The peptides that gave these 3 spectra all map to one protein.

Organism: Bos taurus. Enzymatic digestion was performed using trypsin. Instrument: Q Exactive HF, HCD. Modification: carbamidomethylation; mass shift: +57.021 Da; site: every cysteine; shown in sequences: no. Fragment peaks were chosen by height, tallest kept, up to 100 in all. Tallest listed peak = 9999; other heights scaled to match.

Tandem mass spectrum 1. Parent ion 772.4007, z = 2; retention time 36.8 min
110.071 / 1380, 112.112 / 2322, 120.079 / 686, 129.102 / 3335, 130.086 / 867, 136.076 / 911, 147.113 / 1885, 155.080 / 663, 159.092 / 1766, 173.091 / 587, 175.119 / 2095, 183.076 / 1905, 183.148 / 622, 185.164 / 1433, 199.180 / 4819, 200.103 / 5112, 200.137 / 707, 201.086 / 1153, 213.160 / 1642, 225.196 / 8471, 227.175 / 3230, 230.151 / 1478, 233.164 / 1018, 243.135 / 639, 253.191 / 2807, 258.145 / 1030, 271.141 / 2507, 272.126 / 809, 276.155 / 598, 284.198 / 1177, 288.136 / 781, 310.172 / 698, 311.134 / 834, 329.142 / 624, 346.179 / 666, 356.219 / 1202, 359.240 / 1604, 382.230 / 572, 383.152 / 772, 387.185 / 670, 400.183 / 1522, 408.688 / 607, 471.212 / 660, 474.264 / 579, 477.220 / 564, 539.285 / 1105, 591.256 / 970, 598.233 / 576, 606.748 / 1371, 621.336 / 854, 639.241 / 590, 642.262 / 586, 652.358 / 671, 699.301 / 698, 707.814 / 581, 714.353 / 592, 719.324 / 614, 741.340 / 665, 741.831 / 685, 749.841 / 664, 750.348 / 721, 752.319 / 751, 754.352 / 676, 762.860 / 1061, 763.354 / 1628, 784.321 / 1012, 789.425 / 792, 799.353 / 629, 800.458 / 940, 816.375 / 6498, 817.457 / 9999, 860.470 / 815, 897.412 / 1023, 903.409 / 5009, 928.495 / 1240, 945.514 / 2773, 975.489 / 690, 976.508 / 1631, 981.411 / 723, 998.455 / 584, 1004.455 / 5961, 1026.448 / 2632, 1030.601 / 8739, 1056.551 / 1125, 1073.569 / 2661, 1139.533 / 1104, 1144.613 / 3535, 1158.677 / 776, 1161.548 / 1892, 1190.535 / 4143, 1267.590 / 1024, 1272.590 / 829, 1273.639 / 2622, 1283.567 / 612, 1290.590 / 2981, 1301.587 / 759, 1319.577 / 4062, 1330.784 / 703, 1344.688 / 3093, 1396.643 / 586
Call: AQAEAQQPVFDALR
Match probability: 99%
Peak labels:
| m/z | ion |
|---|---|
| 817.457 | y_7 |
| 200.103 | b_2 |
| 1144.613 | y_10 |
| 1344.688 | y_12 |
| 945.514 | y_8 |
| 1073.569 | y_9 |
| 1273.639 | y_11 |
| 271.141 | b_3 |
| 175.119 | y_1 |
| 183.076 | b_2-NH3 |
| 359.240 | y_3 |
| 400.183 | b_4 |
| 928.495 | y_8-NH3 |
| 1056.551 | y_9-NH3 |
| 621.336 | y_5 |
| 272.126 | AEA internal |
| 383.152 | b_4-NH3 |
| 120.079 | imm F |
| 474.264 | y_4 |
Apparently also in the isolation window: LIEWTSPQNMGNR/2 at m/z 773.38, with b_2 227.175, b_3 356.219, y_4 477.220, y_6 719.324, y_7 816.375, y_8 903.409, y_9 1004.455, y_10 1190.535, y_11 1319.577

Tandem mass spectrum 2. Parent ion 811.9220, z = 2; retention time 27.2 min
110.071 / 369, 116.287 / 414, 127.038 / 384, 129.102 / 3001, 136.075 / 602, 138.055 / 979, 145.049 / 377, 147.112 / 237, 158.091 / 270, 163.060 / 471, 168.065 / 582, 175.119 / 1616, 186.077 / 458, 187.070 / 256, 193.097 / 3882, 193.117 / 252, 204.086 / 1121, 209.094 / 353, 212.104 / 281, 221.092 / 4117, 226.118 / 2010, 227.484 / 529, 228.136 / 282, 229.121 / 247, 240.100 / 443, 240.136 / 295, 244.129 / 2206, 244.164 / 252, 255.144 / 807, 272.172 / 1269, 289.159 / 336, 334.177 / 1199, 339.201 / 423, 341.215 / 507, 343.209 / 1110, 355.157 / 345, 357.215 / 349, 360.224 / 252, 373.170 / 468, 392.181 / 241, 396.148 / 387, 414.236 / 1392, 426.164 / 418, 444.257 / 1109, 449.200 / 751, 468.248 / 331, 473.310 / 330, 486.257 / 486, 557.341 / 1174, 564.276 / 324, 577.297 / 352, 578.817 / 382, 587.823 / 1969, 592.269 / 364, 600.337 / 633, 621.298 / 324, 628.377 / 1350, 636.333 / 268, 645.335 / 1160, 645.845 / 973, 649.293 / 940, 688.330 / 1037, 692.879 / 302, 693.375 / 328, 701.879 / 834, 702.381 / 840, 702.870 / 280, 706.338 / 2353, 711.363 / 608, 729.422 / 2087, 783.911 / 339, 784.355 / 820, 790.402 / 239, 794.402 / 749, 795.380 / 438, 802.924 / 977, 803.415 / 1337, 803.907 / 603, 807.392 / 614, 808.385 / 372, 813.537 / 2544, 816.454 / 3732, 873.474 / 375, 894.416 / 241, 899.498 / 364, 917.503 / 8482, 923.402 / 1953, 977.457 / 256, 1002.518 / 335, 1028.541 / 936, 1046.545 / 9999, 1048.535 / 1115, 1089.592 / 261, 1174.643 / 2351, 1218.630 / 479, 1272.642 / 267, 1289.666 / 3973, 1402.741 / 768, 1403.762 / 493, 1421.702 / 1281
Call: GYLDKETSTALTAPR
Match probability: 99%
Peak labels:
| m/z | ion |
|---|---|
| 1046.545 | y_10 |
| 917.503 | y_9 |
| 221.092 | b_2 |
| 1289.666 | y_12 |
| 193.097 | a_2 |
| 816.454 | y_8 |
| 706.338 | b_6 |
| 1174.643 | y_11 |
| 244.129 | DK internal |
| 729.422 | y_7 |
| 587.823 | y_11²⁺ |
| 175.119 | y_1 |
| 628.377 | y_6 |
| 803.415 | parent-NH3²⁺ |
| 272.172 | y_2 |
| 334.177 | b_3 |
| 557.341 | y_5 |
| 645.335 | y_12²⁺ |
| 343.209 | y_3 |
| 444.257 | y_4 |
| 688.330 | b_6-H2O |
| 802.924 | parent-H2O²⁺ |
| 1028.541 | y_10-H2O |
| 702.381 | y_13²⁺ isotope |
| 701.879 | y_13²⁺ |
| 255.144 | y_2-NH3 |
| 1402.741 | y_13 |
| 449.200 | b_4 |
| 807.392 | b_7 |
| 136.075 | imm Y |
| 486.257 | LDKE internal |
| 373.170 | DKE internal |
| 578.817 | y_11-H2O²⁺ |
| 899.498 | y_9-H2O |
| 577.297 | b_5 |
| 357.215 | LDK internal |
| 693.375 | y_13-NH3²⁺ |
| 692.879 | y_13-H2O²⁺ |
| 158.091 | y_1-NH3 |
| 636.333 | y_12-H2O²⁺ |
| 1272.642 | y_12-NH3 |
| 977.457 | b_9-H2O |
| 392.181 | YLD internal |
| 894.416 | b_8 |

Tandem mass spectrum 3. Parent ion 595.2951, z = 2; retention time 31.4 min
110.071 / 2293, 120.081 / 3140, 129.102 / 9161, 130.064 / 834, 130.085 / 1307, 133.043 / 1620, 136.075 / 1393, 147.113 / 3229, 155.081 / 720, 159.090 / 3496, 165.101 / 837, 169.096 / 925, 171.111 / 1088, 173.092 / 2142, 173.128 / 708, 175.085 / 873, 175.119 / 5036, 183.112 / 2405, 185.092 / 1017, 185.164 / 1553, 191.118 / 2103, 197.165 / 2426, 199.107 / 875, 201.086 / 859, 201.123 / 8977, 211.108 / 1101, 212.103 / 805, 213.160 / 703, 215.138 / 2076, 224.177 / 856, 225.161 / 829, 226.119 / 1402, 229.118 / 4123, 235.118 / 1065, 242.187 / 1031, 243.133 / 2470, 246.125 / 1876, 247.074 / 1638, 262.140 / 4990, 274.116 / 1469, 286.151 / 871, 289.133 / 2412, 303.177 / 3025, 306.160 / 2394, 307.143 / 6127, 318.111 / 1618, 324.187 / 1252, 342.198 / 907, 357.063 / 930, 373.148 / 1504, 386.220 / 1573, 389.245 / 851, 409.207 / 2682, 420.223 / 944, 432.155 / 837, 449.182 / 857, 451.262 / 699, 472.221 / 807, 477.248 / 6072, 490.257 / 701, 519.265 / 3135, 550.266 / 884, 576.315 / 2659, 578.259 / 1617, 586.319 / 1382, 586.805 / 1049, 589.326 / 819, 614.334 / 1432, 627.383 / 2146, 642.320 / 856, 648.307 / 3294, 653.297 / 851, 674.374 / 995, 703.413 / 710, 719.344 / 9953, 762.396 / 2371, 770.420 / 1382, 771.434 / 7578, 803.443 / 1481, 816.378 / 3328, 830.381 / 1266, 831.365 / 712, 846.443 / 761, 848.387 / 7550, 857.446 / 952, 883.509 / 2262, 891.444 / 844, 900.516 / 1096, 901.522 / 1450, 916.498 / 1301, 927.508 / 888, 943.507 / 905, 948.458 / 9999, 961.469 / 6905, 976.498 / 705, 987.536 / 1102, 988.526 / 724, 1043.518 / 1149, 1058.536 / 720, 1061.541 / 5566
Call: EVLEAESAWR
Match probability: 99%
Peak labels:
| m/z | ion |
|---|---|
| 719.344 | y_6 |
| 201.123 | a_2 |
| 848.387 | y_7 |
| 961.469 | y_8 |
| 175.119 | y_1 |
| 229.118 | b_2 |
| 159.090 | imm W |
| 648.307 | y_5 |
| 519.265 | y_4 |
| 830.381 | y_7-H2O |
| 324.187 | b_3-H2O |
| 1043.518 | y_9-NH3 |
| 211.108 | b_2-H2O |
| 342.198 | b_3 |
| 831.365 | y_7-NH3 |
Apparently also in the isolation window: KLGEWVGLCK/2 at m/z 595.32, with y_1 147.113, b_2 242.187, y_2 307.143, y_3 420.223, y_4 477.248, y_5 576.315, y_6 762.396, b_7 770.420, y_8 948.458, y_9 1061.541

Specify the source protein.
Plectin (PLEC, A0A3Q1MRS3).